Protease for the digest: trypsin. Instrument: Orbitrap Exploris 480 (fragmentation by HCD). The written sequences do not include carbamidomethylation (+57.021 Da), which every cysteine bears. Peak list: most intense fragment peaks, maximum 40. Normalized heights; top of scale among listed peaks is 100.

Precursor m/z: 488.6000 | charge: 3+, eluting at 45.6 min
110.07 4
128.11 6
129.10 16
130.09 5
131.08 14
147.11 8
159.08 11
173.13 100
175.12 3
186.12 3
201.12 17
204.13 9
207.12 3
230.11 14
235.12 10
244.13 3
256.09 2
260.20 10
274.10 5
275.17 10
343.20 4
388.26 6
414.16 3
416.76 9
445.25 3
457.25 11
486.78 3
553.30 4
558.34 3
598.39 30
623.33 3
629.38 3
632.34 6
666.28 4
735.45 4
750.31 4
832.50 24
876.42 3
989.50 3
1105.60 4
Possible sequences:
1. TVSADGTPHPIIAGK [very high]
Modified residues: none
Theoretical neutral mass: 1462.7780 Da
Intensity explained: 83%
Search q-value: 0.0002
Peptide ends: one end was not made by the enzyme
Ions assigned: 173.13 -> a2, 598.39 -> y6, 832.50 -> y8, 201.12 -> b2, 129.10 -> y1-H2O, 131.08 -> int. SA-CO, 159.08 -> int. SA, 235.12 -> int. PH, 275.17 -> y3, 204.13 -> y2, 416.76 -> y8 2+, 147.11 -> y1, 632.34 -> y13 2+, 388.26 -> y4, 274.10 -> int. SAD, 130.09 -> y1-NH3, 1105.60 -> y11, 553.30 -> y11 2+, 735.45 -> y7, 110.07 -> imm(H), 486.78 -> y10-H2O 2+, 558.34 -> int. PHPII, 623.33 -> y13-H2O 2+, 186.12 -> y2-H2O, 629.38 -> int. PHPIIA, 207.12 -> int. PH-CO, 445.25 -> int. PHPI, 256.09 -> int. SAD-H2O